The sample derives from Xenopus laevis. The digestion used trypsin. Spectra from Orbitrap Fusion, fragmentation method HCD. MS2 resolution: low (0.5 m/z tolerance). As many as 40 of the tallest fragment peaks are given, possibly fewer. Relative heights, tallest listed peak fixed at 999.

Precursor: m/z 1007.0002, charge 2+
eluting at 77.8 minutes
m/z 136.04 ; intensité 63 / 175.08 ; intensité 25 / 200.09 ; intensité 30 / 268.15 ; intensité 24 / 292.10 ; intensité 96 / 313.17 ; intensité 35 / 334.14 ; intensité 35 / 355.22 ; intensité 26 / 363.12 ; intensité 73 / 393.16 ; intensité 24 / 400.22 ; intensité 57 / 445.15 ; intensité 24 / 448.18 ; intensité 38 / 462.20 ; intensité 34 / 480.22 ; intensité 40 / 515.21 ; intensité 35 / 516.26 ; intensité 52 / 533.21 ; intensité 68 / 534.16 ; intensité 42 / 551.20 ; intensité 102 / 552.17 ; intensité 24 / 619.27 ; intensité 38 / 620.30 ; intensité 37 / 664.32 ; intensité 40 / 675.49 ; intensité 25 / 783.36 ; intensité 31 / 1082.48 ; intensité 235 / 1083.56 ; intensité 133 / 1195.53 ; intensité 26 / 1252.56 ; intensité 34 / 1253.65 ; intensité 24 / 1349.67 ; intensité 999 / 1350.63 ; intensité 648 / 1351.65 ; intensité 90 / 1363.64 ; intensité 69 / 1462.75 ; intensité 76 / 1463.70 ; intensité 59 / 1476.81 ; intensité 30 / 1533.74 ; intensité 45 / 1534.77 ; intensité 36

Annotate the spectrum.
175.08,y1
400.22,y3
620.30,y5
783.36,y6
1082.48,y9
1195.53,y10
1252.56,y11
1349.67,y12
675.49,y12^2
1462.75,y13
1533.74,y14
480.22,b4
551.20,b5
664.32,b6
334.14,b3-18
462.20,b4-18
533.21,b5-18
136.04,imm Y
552.17,b5 13C
1083.56,y9 13C
1253.65,y11 13C
1350.63,y12 13C
1463.70,y13 13C
1534.77,y14 13C

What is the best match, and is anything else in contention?
STYQALPGLPAMYGYPQR (confidence 99%)

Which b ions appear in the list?
b4, b5 and b6.

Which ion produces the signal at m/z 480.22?
The ion b4 gives the peak at m/z 480.22; it corresponds to the first 4 residues (STYQ), charge 1+.

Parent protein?
Coatomer subunit alpha (copa.L, A0A8J0TIC5), residues 984 to 1001 (not unique: other genes encoding it, 3).

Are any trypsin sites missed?
No site was missed.